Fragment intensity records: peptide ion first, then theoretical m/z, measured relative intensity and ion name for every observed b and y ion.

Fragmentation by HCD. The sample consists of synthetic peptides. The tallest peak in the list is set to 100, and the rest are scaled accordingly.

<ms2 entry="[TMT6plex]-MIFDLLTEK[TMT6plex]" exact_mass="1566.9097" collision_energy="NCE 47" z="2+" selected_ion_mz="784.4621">
<x>361.211 376.276 474.295 505.318 606.366 621.363 719.450 736.390 832.534 849.474 947.561 962.558 1094.630</x>
<h>100 32 32 12 14 8 7 66 5 11 2 3 2</h>
<ann>"b1" "y1" "b2" "y2" "y3" "b3" "y4" "b4" "y5" "b5" "y6" "b6" "y7"</ann>
</ms2>

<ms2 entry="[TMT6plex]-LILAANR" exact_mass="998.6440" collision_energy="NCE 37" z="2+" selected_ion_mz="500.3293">
<x>175.119 289.162 343.254 360.199 431.236 456.338 544.320 569.422 640.460 657.404 711.497</x>
<h>100 6 70 7 18 70 35 72 93 62 43</h>
<ann>"y1" "y2" "b1" "y3" "y4" "b2" "y5" "b3" "b4" "y6" "b5"</ann>
</ms2>

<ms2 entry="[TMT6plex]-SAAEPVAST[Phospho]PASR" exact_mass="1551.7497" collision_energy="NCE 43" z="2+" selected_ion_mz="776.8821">
<x>175.119 262.151 317.202 333.188 388.239 430.241 459.276 588.319 685.372 784.440 855.477 942.509</x>
<h>30 9 29 3 39 100 49 85 19 22 15 3</h>
<ann>"y1" "y2" "b1" "y3" "b2" "y4" "b3" "b4" "b5" "b6" "b7" "b8"</ann>
</ms2>

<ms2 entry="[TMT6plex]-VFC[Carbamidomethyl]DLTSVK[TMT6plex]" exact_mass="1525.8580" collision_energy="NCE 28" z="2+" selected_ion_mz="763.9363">
<x>329.239 376.276 475.344 476.307 562.376 636.338 663.424 751.365 776.508 864.449 891.535 965.496 1051.566 1052.528 1151.597 1198.634</x>
<h>100 67 15 28 29 13 33 100 83 16 14 16 24 20 15 55</h>
<ann>"b1" "y1" "y2" "b2" "y3" "b3" "y4" "b4" "y5" "b5" "y6" "b6" "y7" "b7" "b8" "y8"</ann>
</ms2>

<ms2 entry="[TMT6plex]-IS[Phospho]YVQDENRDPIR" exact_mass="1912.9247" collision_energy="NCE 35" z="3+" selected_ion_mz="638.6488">
<x>175.119 288.203 343.254 385.256 385.717 450.238 500.283 510.253 571.781 702.847 765.345 772.384 1015.470</x>
<h>35 1 9 100 11 15 3 2 1 3 9 3 1</h>
<ann>"y1" "y2" "b1" "y3" "y6++" "y7++" "y4" "b2" "y9++" "y11++" "b10++" "b4" "b6"</ann>
</ms2>

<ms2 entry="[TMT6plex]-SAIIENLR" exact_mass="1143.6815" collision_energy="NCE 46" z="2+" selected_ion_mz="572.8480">
<x>175.119 288.203 317.202 388.239 402.246 501.323 531.289 614.407 644.373 743.450 757.457 857.493</x>
<h>100 13 31 72 17 98 5 32 9 19 4 6</h>
<ann>"y1" "y2" "b1" "b2" "y3" "b3" "y4" "b4" "y5" "b5" "y6" "b6"</ann>
</ms2>

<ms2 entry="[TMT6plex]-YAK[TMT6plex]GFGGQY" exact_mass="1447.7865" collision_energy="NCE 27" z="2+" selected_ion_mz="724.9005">
<x>182.081 310.140 393.234 424.183 439.779 464.271 513.313 541.824 570.334 571.251 628.273 634.364 821.529 878.550 985.530 1056.568 1082.640</x>
<h>2 4 15 2 5 8 21 14 16 1 2 100 6 3 9 20 2</h>
<ann>"y1" "y2" "b1" "y4" "b4++" "b2" "b5++" "b6++" "b7++" "y5" "y6" "b8++" "b3" "b4" "y7" "y8" "b6"</ann>
</ms2>

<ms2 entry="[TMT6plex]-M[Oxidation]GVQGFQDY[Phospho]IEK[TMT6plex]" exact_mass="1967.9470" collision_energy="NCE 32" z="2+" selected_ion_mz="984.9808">
<x>376.276 377.206 434.227 505.318 533.295 618.402 661.354 718.376 796.882 861.432 865.444 976.459 993.503 1108.529 1251.586 1308.607 1535.734 1592.756</x>
<h>94 30 12 51 36 21 26 10 3 55 14 100 7 23 12 35 5 17</h>
<ann>"y1" "b1" "b2" "y2" "b3" "y3" "b4" "b5" "y11++" "y4" "b6" "y5" "b7" "b8" "y7" "y8" "y10" "y11"</ann>
</ms2>

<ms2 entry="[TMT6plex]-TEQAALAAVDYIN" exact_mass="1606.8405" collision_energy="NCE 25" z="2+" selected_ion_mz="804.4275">
<x>133.061 246.145 409.208 524.235 623.304 659.356 730.393 843.477 914.514 985.552 1084.620 1199.647 1362.710</x>
<h>17 61 11 11 6 11 61 100 78 83 56 78 22</h>
<ann>"y1" "y2" "y3" "y4" "y5" "b4" "b5" "b6" "b7" "b8" "b9" "b10" "b11"</ann>
</ms2>

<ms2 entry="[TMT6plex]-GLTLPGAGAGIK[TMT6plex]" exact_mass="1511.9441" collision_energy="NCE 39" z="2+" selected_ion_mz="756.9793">
<x>287.192 376.276 400.276 450.279 489.360 501.323 506.821 546.381 614.407 617.418 674.440 711.460 745.477 768.482 802.498 839.519 896.540 899.551 967.577 1012.635 1024.599 1113.683 1137.683 1226.767</x>
<h>27 50 41 7 9 100 1 22 59 7 16 2 9 6 10 5 4 76 3 7 5 5 3 1</h>
<ann>"b1" "y1" "b2" "y8++" "y2" "b3" "y9++" "y3" "b4" "y4" "y5" "b5" "y6" "b6" "y7" "b7" "b8" "y8" "b9" "y9" "b10" "y10" "b11" "y11"</ann>
</ms2>

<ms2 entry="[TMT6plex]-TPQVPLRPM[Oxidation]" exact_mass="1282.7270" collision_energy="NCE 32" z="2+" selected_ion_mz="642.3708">
<x>263.106 331.218 511.321 556.329 559.848 629.344 655.398 728.412 865.534 953.524</x>
<h>27 93 53 20 13 33 53 7 7 100</h>
<ann>"y2" "b1" "b7++" "b3" "b8++" "y5" "b4" "y6" "b6" "y8"</ann>
</ms2>